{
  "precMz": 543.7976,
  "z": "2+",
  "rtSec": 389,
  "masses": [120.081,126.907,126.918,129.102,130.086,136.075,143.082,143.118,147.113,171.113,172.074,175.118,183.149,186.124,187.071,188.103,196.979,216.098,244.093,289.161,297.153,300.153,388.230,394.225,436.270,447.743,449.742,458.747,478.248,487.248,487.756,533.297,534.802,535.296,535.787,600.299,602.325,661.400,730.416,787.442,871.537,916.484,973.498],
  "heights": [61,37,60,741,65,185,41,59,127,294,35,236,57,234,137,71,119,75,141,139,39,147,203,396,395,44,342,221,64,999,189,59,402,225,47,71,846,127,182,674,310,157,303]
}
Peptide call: LGEGKDVVNR - very high
Chemical formula: C45H79N15O16 | Mass error: -2.1 ppm | Matched intensity: 52% | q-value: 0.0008 | From protein: Glucose-6-phosphate 1-dehydrogenase (g6pd, A0A2B4RL72)
Fragment annotation:
m/z 602.325: y5
m/z 787.442: y7
m/z 394.225: y7(2+)
m/z 449.742: y8-H2O(2+)
m/z 973.498: y9
m/z 171.113: b2
m/z 175.118: y1
m/z 186.124: internal-GK
m/z 458.747: y8(2+)
m/z 388.230: y3
m/z 730.416: y6
m/z 916.484: y8
m/z 300.153: b3
m/z 244.093: internal-GEG
m/z 289.161: y2
m/z 187.071: internal-GE
m/z 600.299: b6
m/z 478.248: y9-H2O(2+)
m/z 143.118: a2
m/z 447.743: b9-H2O(2+)

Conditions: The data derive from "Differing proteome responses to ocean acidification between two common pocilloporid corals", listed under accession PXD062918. Material from Stylophora pistillata was analysed. The sample: material: whole body tissue; treatment: seawater pCO2 ~940 ppm; time: 62 days; medium: seawater at 28 C; method: Q Exactive HF, label-free. enzyme=trypsin. Peptides were fragmented with HCD.